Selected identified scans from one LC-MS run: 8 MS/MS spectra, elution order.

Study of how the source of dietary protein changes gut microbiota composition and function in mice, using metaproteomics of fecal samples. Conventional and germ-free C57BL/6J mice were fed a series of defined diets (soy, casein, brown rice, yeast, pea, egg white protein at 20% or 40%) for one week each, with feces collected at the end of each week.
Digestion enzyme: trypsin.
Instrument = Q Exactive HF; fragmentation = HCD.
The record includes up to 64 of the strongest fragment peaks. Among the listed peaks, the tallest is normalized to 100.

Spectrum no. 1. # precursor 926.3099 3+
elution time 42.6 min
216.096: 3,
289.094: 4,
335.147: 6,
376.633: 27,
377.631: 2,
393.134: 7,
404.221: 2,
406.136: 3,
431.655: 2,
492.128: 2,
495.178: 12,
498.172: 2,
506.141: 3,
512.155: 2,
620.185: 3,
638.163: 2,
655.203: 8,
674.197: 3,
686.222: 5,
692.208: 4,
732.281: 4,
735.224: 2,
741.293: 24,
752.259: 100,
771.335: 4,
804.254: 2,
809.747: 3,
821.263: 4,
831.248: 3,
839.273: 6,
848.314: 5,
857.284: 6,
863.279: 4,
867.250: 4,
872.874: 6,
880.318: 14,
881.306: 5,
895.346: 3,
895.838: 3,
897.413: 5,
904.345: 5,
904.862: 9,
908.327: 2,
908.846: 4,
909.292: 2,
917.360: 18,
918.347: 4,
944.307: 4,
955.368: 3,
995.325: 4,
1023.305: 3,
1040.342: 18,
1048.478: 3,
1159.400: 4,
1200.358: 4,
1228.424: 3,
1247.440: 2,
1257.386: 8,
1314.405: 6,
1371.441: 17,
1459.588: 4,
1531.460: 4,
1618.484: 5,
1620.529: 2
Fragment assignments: internal SQ 216.096, internal C[Carbamidomethyl]Q 289.094, y2 335.147, y5^2 376.633, b4 406.136, y3 495.178, internal GC[Carbamidomethyl]C[Carbamidomethyl]Q 506.141, y7-NH3^2 512.155, y4 655.203, y11^2 686.222, b7-H2O 692.208, y5-NH3 735.224, y5 752.259, y13^2 809.747, b8-H2O 839.273, b8 857.284, y6-NH3 863.279, y6 880.318, b9 944.307, y7-NH3 1023.305, y7 1040.342, b11 1159.400, y8 1200.358, b12-H2O 1228.424, y9 1257.386, y10 1314.405, y11 1371.441, y12 1531.460, y13 1618.484
Putative peptide: TGSC[Carbamidomethyl]C[Carbamidomethyl]GSFSSQSC[Carbamidomethyl]GGGC[Carbamidomethyl]C[Carbamidomethyl]QPC[Carbamidomethyl]C[Carbamidomethyl]C[Carbamidomethyl]R
Assignment confidence: very high, 99%
Not ruled out: nothing close
Theoretical neutral mass: 2775.9103 Da | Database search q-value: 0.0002 | Neutral mass: 2775.908 Da

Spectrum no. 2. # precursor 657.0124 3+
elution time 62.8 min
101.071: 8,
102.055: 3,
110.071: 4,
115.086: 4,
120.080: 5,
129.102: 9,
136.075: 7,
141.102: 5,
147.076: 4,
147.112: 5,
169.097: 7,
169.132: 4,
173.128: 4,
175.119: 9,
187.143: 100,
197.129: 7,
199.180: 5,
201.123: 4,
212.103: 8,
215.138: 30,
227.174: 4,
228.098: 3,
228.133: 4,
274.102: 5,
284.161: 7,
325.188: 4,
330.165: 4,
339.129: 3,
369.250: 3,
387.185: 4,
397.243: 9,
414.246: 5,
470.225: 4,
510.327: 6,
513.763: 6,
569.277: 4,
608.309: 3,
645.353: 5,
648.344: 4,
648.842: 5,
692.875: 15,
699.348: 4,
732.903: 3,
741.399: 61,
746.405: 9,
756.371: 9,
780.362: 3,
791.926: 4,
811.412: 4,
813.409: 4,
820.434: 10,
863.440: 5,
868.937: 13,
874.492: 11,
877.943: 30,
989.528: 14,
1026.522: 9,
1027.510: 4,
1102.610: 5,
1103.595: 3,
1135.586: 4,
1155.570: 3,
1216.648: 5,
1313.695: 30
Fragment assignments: immonium E 102.055, internal PA-CO 141.102, internal PA 169.097, y1 175.119, a2 187.143, b2-H2O 197.129, internal PN 212.103, b2 215.138, internal NI 228.133, internal DGT 274.102, internal PNI 325.188, b3 330.165, b4 387.185, b5-H2O 470.225, y5 645.353, y11-H2O^2 648.344, y11-NH3^2 648.842, y12^2 692.875, y13^2 741.399, y6 746.405, y14^2 791.926, y15^2 820.434, y16-H2O^2 868.937, y7 874.492, y16^2 877.943, y8 989.528, y9 1102.610, y10 1216.648, y11 1313.695
Putative peptide: TLDGTPAPNIDKTELVER
Assignment confidence: very high, 99%
Not ruled out: nothing close
Theoretical neutral mass: 1968.0164 Da | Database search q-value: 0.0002 | Neutral mass: 1968.015 Da

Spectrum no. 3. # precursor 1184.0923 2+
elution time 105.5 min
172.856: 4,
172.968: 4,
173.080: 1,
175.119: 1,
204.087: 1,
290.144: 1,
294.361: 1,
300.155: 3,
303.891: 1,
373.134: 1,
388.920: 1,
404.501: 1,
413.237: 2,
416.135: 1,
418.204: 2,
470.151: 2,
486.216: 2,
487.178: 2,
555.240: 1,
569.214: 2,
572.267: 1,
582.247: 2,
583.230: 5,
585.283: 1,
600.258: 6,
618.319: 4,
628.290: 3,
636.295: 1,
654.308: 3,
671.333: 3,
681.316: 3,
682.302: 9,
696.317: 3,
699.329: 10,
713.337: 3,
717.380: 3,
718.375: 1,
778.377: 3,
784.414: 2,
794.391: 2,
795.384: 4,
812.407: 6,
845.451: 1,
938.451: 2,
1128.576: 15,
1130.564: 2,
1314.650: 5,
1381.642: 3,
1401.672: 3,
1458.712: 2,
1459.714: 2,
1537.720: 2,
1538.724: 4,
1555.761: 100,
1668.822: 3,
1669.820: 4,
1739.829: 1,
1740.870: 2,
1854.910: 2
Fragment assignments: y1 175.119, y2 290.144, internal DAI 300.155, internal GEDA 373.134, y3 418.204, y5 618.319, b6 628.290, a7 671.333, b7-H2O 681.316, b7-NH3 682.302, b7 699.329, y6 717.380, y13^2 778.377, a8 784.414, b8-H2O 794.391, b8-NH3 795.384, b8 812.407, y7 845.451, y9 1128.576, y10 1314.650, y11 1401.672, y12 1458.712, y12 M+1 1459.714, y13-NH3 1538.724, y13 1555.761, y14 1668.822, y14 M+1 1669.820, y16 1854.910
Putative peptide: IVNGEDAIPGSWPWQVSLQDR
Assignment confidence: very high, 99%
Not ruled out: nothing close
Theoretical neutral mass: 2366.1655 Da | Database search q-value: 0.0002 | Neutral mass: 2366.170 Da

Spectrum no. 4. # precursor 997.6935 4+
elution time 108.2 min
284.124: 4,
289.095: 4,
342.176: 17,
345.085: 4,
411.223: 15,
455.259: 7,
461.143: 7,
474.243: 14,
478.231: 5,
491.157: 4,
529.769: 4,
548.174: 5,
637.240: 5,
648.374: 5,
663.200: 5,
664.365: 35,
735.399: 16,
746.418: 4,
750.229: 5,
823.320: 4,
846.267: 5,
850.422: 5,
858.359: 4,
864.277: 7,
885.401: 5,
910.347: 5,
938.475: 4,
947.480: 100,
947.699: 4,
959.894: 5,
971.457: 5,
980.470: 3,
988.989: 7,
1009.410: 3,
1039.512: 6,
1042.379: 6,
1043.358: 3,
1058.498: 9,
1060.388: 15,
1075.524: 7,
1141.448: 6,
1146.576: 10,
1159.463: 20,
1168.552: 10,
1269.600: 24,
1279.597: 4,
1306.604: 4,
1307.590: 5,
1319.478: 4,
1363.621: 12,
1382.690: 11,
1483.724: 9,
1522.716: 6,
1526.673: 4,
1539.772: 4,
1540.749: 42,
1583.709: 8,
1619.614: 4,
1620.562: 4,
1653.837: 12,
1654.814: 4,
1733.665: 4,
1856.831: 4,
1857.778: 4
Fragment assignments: internal GC[Carbamidomethyl]A 289.095, b3-H2O 345.085, y3 411.223, internal C[Carbamidomethyl]QGD 461.143, b4 491.157, b5 548.174, b6 663.200, y6 664.365, b7 750.229, b9-H2O 846.267, b9 864.277, b11-H2O 1042.379, b11-NH3 1043.358, b11 1060.388, b12-H2O 1141.448, b12 1159.463, y24-NH3^2 1269.600, b13 1319.478, b16 1619.614
Putative peptide: DSC[Carbamidomethyl]QGDSGGPVVC[Carbamidomethyl]NGELQGIVSWGYGC[Carbamidomethyl]ALADNPGVYTK
Assignment confidence: high, 90%
Not ruled out: nothing close
Theoretical neutral mass: 3986.7510 Da | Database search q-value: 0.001 | Neutral mass: 3986.745 Da

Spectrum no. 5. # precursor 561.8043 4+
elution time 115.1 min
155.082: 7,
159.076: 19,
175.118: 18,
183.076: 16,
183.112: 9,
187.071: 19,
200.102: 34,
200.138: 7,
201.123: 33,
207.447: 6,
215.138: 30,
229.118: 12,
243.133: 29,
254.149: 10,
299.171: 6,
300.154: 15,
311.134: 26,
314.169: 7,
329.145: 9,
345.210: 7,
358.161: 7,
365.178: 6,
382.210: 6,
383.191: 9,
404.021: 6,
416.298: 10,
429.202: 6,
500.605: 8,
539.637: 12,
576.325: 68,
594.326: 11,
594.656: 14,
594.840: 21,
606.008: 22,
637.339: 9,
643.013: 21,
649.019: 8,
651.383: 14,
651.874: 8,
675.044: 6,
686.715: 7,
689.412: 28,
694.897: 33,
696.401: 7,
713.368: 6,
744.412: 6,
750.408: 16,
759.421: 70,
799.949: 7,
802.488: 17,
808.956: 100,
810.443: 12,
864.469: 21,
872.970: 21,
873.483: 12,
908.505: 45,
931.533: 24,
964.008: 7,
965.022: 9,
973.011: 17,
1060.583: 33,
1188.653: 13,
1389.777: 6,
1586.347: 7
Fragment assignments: a2 159.076, y1 175.118, internal SL-H2O 183.112, b2 187.071, internal AQ 200.102, y3-NH3^2 200.138, internal SL 201.123, internal LE-CO 215.138, internal DL 229.118, internal LE 243.133, internal AQV 299.171, b3 300.154, internal EAQ-H2O 311.134, internal LEA 314.169, internal EAQ 329.145, y5^2 345.210, internal DLE 358.161, y3 416.298, b4 429.202, y13^3 539.637, y4 576.325, y9^2 594.840, y15^3 606.008, y16^3 649.019, y10^2 651.383, y17^3 686.715, y5 689.412, y11^2 694.897, y12-H2O^2 750.408, y12^2 759.421, y13-H2O^2 799.949, y6 802.488, y13^2 808.956, y14-NH3^2 864.469, y15^2 908.505, y7 931.533, y16-H2O^2 964.008, y16^2 973.011, y8 1060.583
Putative peptide: ADLEAQVESLKEELLC[Carbamidomethyl]LKR
Assignment confidence: very high, 99%
Not ruled out: nothing close
Theoretical neutral mass: 2243.1831 Da | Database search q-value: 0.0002 | Neutral mass: 2243.188 Da

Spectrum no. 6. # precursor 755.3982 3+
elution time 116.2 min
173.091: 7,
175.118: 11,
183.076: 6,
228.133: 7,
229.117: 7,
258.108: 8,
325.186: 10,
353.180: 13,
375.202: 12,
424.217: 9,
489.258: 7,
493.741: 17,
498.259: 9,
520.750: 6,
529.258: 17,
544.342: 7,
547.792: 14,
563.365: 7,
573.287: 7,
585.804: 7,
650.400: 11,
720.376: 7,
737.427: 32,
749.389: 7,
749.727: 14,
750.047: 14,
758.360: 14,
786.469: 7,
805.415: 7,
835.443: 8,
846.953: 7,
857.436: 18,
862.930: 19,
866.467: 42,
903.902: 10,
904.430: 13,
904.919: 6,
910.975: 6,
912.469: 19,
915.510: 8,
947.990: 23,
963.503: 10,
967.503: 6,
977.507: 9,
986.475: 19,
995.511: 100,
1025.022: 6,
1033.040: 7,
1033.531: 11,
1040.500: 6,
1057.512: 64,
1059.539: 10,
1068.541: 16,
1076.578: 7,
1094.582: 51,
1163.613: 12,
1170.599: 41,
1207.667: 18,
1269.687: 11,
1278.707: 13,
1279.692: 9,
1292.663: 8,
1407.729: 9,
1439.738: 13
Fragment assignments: y1 175.118, internal DL 229.117, y8-H2O^2 489.258, b9^2 493.741, y8^2 498.259, b10-NH3^2 520.750, b10^2 529.258, y9^2 547.792, y4 563.365, b5 573.287, b11^2 585.804, y5 650.400, y6 737.427, prec-H2O^3 749.389, prec-NH3^3 749.727, b7 758.360, b8 857.436, y7 866.467, y16^2 910.975, y17^2 967.503, y8-H2O 977.507, b9 986.475, y8 995.511, y18^2 1025.022, b10-NH3 1040.500, b10 1057.512, y19-H2O^2 1059.539, y19^2 1068.541, y9-H2O 1076.578, y9 1094.582, b11 1170.599, y10 1207.667, y11 1278.707, y12 1407.729
Putative peptide: KSDLEANVEALVEESSFLKR
Assignment confidence: very high, 99%
Not ruled out: nothing close
Theoretical neutral mass: 2263.1696 Da | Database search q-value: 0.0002 | Neutral mass: 2263.173 Da

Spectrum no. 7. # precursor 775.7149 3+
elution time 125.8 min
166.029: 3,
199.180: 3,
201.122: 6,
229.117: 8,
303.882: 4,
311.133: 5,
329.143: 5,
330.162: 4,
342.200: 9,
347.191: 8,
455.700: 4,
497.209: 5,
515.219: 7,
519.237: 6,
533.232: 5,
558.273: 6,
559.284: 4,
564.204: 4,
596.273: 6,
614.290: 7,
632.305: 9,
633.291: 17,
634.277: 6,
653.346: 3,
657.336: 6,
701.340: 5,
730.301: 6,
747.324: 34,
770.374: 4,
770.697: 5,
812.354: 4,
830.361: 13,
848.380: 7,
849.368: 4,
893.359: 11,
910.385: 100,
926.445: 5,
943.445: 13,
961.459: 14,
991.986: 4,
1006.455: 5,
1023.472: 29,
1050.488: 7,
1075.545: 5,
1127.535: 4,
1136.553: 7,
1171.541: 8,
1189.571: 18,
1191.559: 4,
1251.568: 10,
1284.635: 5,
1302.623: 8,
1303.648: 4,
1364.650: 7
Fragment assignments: internal LD-CO 201.122, internal LD 229.117, b4-H2O 329.143, y3-NH3 330.162, internal ILD 342.200, y3 347.191, y8^2 455.700, b5-H2O 515.219, y5 519.237, b5 533.232, b6-H2O 614.290, b6 632.305, y6 633.291, y7-NH3 730.301, y7 747.324, b8-H2O 830.361, b8 848.380, y8-NH3 893.359, y8 910.385, b9-H2O 943.445, b9 961.459, y9-NH3 1006.455, y9 1023.472, y10 1136.553, b11-H2O 1171.541, b11 1189.571, y11 1251.568, b12-H2O 1284.635, y12 1364.650
Putative peptide: SGTTWVSEILDLIYNNGDAEK
Assignment confidence: very high, 99%
Not ruled out: nothing close
Theoretical neutral mass: 2324.1172 Da | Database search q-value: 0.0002 | Neutral mass: 2324.123 Da

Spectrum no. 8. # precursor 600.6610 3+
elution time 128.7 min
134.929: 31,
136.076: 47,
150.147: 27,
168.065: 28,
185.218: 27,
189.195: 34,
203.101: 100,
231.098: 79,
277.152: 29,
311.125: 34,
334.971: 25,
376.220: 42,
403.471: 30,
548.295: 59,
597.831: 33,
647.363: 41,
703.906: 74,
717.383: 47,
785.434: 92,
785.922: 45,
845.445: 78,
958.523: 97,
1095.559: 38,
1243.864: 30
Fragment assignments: immonium Y 136.076, a2 203.101, b2 231.098, internal YL 277.152, internal YLV 376.220, y10^2 548.295, y11^2 597.831, y12^2 647.363, y13^2 703.906, y7 717.383, y14^2 785.434, y8 845.445, y9 958.523
Putative peptide: TEYLVVHLQGSLVEGR
Assignment confidence: very high, 99%
Not ruled out: nothing close
Theoretical neutral mass: 1798.9577 Da | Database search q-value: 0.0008 | Neutral mass: 1798.961 Da